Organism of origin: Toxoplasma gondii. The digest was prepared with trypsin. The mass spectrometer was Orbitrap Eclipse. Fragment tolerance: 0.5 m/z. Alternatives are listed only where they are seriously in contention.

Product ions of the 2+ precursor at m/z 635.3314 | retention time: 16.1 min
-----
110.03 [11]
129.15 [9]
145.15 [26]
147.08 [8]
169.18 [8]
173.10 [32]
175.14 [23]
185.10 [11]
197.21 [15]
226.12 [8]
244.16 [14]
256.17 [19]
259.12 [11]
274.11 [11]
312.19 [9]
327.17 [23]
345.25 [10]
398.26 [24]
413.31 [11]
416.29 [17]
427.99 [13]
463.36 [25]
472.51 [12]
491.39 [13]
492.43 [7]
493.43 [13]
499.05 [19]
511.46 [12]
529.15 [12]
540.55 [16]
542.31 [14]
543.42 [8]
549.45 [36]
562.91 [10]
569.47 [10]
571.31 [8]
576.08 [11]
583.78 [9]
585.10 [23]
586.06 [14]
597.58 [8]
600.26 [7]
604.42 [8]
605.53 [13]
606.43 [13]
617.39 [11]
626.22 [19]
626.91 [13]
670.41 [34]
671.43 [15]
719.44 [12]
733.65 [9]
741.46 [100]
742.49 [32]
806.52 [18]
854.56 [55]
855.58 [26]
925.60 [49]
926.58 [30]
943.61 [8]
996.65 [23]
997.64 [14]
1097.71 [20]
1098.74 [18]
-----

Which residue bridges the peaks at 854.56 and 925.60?
The gap equals 71.04 and corresponds to alanine (A), which has a residue mass of 71.04.

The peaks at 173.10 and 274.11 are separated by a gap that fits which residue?
Measured gap 101.01 versus residue mass 101.05: a match to threonine (T).

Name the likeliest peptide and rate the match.
TATAALAQETHR, very strong, 99%

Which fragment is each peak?
- imm H, 110.03
- a2, 145.15
- b2, 173.10
- y1, 175.14
- b3-H2O, 256.17
- b3, 274.11
- y2, 312.19
- b4-H2O, 327.17
- b4, 345.25
- b5-H2O, 398.26
- y3, 413.31
- b5, 416.29
- y7++, 427.99
- y8++, 463.36
- y9++, 499.05
- b6-H2O, 511.46
- y4, 542.31
- y10++, 549.45
- y11++, 585.10
- b7, 600.26
- y5, 670.41
- y5 13C, 671.43
- y6, 741.46
- y6 13C, 742.49
- y7, 854.56
- y7 13C, 855.58
- y8, 925.60
- y8 13C, 926.58
- y9, 996.65
- y9 13C, 997.64
- y10, 1097.71

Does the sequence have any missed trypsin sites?
Count: 0.